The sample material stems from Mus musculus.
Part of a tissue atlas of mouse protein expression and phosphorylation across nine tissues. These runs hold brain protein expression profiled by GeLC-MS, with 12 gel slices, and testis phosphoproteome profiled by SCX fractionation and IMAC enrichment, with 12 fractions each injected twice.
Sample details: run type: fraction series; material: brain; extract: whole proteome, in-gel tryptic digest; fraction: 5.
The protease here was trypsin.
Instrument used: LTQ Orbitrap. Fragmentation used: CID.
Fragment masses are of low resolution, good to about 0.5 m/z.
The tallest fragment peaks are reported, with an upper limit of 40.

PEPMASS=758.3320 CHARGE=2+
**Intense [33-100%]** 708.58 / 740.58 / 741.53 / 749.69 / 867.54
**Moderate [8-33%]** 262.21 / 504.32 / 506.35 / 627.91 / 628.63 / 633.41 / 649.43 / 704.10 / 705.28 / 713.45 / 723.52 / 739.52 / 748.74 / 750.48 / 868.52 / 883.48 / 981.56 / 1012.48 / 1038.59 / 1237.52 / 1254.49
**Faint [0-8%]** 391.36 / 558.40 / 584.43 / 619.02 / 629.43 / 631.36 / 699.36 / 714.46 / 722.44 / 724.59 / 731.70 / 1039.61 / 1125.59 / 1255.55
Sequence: C[+57.0215]TSEGNPHELESR
Conf.: firm
Modified residues: carbamidomethylation on C1 | Monoisotopic mass: 1514.6420 Da | Mass error: +4.9 ppm | Explained intensity: 55% | Bond coverage: 8 of 12 | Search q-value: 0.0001 | Protein: Striatin-4 (Strn4, P58404) | Residues: 337-349 | Order not fixed by the main ion series: C1-S3, P7-H8, S12-R13
Peak annotations:
y3 391.36
y4 504.32
y5 633.41
y7 867.54
y8 981.56
y9 1038.59
y10++ 584.43
b6 649.43
b8 883.48
b9 1012.48
b10 1125.59
b11 1254.49
b6-H2O 631.36
b11-NH3 1237.52
b2 or y2 262.21
y11++ or b11++ 627.91
parent-H2O++ 749.69
y7 isotope 868.52
y9 isotope 1039.61
b11 isotope 1255.55